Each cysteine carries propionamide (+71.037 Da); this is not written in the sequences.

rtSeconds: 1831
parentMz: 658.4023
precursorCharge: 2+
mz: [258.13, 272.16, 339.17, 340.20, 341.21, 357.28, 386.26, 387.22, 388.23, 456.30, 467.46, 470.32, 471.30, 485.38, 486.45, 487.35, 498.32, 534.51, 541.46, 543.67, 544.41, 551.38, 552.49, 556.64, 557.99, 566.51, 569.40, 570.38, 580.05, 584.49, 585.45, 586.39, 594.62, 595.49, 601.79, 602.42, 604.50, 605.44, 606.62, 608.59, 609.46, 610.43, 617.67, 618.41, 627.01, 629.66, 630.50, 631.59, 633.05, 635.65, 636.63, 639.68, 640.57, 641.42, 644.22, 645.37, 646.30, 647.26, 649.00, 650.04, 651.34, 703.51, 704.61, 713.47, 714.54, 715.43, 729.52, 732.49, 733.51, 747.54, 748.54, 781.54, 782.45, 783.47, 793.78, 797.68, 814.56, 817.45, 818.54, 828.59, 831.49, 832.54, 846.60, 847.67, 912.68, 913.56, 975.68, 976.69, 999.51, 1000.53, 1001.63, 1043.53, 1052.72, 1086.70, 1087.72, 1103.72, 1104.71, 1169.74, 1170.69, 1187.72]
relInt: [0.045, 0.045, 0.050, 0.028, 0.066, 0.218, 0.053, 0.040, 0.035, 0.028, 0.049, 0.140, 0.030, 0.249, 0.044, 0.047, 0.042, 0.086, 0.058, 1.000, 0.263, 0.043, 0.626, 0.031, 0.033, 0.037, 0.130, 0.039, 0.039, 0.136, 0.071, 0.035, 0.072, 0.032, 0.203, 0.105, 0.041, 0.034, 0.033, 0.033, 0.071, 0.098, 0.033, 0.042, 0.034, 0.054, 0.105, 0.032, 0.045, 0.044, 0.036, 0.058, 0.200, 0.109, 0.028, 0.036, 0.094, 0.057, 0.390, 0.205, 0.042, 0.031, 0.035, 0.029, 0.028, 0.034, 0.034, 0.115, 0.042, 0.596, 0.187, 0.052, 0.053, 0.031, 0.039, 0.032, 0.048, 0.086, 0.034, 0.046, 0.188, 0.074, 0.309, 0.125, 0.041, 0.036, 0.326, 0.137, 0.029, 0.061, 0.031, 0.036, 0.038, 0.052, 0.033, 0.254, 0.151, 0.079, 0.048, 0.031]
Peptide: LVQEVYVKPIK - very strong, 99%
Modifications: none; Monoisotopic mass: 1314.7911 Da; Precursor error: -0.8 ppm; Explained intensity: 62%; Neutral mass: 1314.790 Da; Order not fixed by the main ion series: P9-I10
Ions assigned:
543.67 → y9-H2O++
552.49 → y9++
747.54 → y6
649.00 → parent-H2O++
975.68 → y8
846.60 → y7
1103.72 → y9
485.38 → y4
357.28 → y3
601.79 → y10++
831.49 → b7
748.54 → y6 isotope
1104.71 → y9 isotope
470.32 → b4
976.69 → y8 isotope
584.49 → y5
569.40 → b5
847.67 → y7 isotope
732.49 → b6
1169.74 → b10
832.54 → b7 isotope
341.21 → b3
1086.70 → y9-NH3
1170.69 → b10 isotope
814.56 → b7-NH3
486.45 → y4 isotope
551.38 → b5-H2O
733.51 → b6 isotope
570.38 → b5 isotope
715.43 → b6-NH3
1087.72 → y9-NH3 isotope
471.30 → b4 isotope

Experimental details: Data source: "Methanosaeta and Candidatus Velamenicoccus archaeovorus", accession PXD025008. Sample conditions: run type: fraction series; organism: Methanosaeta and Candidatus Velamenicoccus archaeovorus (enrichment culture); material: cells; medium: methanogenic medium with limonene as carbon source; fraction: gel slice 10. The proteins were cleaved with trypsin. Precursors were fragmented using CID; instrument: LTQ Orbitrap Velos. Fragment m/z values are accurate only to about 0.5.